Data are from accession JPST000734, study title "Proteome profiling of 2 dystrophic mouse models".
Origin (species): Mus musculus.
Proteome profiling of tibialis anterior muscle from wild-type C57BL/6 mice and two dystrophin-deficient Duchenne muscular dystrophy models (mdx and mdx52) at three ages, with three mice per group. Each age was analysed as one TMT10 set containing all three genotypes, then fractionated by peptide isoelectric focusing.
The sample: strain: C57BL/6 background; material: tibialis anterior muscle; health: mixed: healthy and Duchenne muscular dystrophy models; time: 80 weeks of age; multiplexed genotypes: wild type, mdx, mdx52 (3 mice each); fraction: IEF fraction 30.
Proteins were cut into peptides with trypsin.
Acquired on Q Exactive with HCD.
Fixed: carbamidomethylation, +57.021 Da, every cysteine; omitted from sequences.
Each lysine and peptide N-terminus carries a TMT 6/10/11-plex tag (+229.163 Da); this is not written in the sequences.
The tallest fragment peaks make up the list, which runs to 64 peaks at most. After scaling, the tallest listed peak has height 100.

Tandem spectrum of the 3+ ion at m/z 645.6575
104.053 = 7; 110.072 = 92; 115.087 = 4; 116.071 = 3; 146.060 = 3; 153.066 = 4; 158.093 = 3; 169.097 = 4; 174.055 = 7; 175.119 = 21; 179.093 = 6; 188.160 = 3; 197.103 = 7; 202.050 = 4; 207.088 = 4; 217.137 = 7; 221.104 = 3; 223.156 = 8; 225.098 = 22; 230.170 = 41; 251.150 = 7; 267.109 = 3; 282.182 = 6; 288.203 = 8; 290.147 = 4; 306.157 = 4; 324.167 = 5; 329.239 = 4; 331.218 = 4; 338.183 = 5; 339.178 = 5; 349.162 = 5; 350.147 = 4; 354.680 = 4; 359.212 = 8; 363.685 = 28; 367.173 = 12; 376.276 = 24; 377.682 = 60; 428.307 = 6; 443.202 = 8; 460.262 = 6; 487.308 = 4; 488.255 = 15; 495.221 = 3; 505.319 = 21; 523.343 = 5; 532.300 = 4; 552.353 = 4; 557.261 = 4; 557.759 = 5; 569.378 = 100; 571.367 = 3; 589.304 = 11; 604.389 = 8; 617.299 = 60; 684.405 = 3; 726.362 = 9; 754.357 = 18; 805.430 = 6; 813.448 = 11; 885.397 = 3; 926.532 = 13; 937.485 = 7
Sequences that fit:
1. EEEHMIDW[Dioxidation]VEK (prob. 0.90)
Molecular formula: C79[13C]8H133N17[15N]2O28S | Theoretical neutral mass: 1933.9497 Da | Explained intensity: 54% | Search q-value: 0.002 | Source protein: ATP synthase peripheral stalk subunit b, mitochondrial (Atp5pb, Q9CQQ7) | Taxon: Mus musculus | Precursor neutral mass: 1933.951 Da | Order not shown by the fragments: none
Peak labels:
- 104.05: imm(M)
- 110.07: imm(H)
- 230.17: cleaved tag
- 267.11: internal EH
- 331.22: a1
- 359.21: b1
- 376.28: y1
- 377.68: b4++
- 443.20: b5++
- 460.26: a2
- 487.31: y2-H2O
- 488.26: b2
- 505.32: y2
- 557.26: b7++
- 557.76: b7++ 13C
- 589.30: a3
- 604.39: y3
- 617.30: b3
- 726.36: a4
- 754.36: b4
- 805.43: y4-NH3
- 885.40: b5
- 937.49: y5